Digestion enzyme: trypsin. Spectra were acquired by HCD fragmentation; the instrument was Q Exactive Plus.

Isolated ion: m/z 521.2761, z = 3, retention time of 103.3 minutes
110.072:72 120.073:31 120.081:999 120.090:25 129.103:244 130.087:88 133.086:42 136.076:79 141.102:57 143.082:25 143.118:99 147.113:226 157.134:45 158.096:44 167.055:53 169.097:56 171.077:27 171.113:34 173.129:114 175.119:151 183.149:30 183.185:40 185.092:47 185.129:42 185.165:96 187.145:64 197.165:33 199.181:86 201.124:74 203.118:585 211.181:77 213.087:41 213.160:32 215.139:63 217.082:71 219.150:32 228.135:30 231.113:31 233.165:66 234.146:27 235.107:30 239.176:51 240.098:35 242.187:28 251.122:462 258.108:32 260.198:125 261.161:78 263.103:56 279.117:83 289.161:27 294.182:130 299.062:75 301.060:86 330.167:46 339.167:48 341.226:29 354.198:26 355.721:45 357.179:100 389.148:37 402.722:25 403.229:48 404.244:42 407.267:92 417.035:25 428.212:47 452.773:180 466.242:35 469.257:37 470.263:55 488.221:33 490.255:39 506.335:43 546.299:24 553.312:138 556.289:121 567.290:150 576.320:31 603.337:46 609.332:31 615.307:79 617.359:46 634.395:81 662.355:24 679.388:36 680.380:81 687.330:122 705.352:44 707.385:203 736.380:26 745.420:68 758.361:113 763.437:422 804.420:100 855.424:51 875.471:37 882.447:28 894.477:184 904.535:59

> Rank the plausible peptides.
ALRPDPGPAMSFFR (0.90)

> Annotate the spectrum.
120.081 immonium F, 157.134 a2, 158.096 y1-NH3, 175.119 y1, 185.129 b2, 341.226 b3, 354.198 b7²⁺, 402.722 b8²⁺, 428.212 y7²⁺, 466.242 int RPDP, 469.257 y3, 553.312 b5, 556.289 y4, 679.388 a7, 687.330 y5, 707.385 b7, 758.361 y6, 855.424 y7, 875.471 b9

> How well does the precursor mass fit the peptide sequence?
The deviation from the calculated m/z of 521.2696 is +12.4 ppm.

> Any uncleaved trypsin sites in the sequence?
None.

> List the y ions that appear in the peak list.
y1, y3, y4, y5, y6 and y7.